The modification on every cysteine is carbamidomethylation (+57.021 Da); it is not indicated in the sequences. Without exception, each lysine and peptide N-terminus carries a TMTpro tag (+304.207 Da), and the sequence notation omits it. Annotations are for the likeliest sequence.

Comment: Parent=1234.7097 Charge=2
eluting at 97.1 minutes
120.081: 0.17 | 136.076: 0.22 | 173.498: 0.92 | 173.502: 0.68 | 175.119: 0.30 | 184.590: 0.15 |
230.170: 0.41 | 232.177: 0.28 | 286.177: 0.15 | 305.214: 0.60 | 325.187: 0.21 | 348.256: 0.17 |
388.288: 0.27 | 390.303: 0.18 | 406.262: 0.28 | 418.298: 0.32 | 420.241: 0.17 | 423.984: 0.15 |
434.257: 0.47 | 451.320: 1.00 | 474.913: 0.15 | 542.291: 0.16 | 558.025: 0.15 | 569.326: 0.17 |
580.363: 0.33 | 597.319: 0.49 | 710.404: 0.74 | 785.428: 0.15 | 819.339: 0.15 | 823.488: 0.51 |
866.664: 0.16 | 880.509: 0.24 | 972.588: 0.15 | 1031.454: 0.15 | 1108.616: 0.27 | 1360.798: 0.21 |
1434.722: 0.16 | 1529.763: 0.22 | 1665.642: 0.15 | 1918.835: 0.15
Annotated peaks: 451.320 [y1 +K] | 580.363 [y2 +E] | 1360.798 [y9] | 434.257 [b1 +E] | 597.319 [b2 +Y] | 710.404 [b3 +L] | 823.488 [b4 +I] | 880.509 [b5 +G] | 1108.616 [b7 +LD] | 406.262 [a1] | 569.326 [a2] | 136.076 [imm Y] | 305.214 [tag ion]
Peptide call: EYLIGLDPENLTLLEK
Reliability: 0.99
Mods: only the fixed ones
Chemical formula: C101[13C]14H188N20[15N]4O34
Calculated mass: 2467.4071 Da
Precursor error: -0.9 ppm
Matched intensity: 46%
Backbone bonds with an ion: 8 of 15
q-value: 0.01
Taxon: Rattus norvegicus

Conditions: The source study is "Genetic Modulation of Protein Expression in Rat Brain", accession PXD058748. The sample was taken from Rattus norvegicus. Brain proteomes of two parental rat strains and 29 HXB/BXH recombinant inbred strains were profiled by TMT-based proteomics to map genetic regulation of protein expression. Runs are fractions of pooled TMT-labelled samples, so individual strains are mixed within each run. Sample conditions: material: whole brain. enzyme=trypsin. Fragmentation by HCD; spectra measured on Orbitrap Fusion.